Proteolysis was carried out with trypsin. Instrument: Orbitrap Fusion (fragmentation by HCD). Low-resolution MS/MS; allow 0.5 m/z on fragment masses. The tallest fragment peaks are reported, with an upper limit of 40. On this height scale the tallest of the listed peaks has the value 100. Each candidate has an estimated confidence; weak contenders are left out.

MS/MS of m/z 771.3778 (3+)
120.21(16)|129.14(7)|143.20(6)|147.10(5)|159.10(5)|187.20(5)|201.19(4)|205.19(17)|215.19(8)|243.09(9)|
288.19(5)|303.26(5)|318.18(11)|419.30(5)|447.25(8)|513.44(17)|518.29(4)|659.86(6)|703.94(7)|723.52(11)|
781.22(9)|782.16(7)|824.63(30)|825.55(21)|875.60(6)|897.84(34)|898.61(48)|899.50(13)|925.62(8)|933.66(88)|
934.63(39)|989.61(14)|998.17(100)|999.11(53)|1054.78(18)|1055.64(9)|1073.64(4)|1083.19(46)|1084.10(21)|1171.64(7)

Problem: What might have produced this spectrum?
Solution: FGIEAFSDCLRYEMHPLGVK, probability 99%

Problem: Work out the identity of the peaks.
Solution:
m/z 120.21: Imm-F
m/z 129.14: y1-H2O
m/z 147.10: y1
m/z 187.20: b2-H2O
m/z 205.19: b2
m/z 303.26: y3
m/z 318.18: b3
m/z 419.30: a4
m/z 447.25: b4
m/z 513.44: y5
m/z 518.29: b5
m/z 723.52: y12^2
m/z 781.22: y13^2 or y7
m/z 824.63: y14^2
m/z 897.84: y15^2
m/z 933.66: y16^2
m/z 998.17: y17^2
m/z 1054.78: y18^2
m/z 1073.64: y9
m/z 1083.19: y19^2

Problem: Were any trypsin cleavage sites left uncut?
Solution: 1, on the C-terminal side of R11.

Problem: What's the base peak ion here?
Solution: The annotation at m/z 998.17 is y17^2, which stands for the last 17 residues (EAFSDCLRYEMHPLGVK), charge 2+.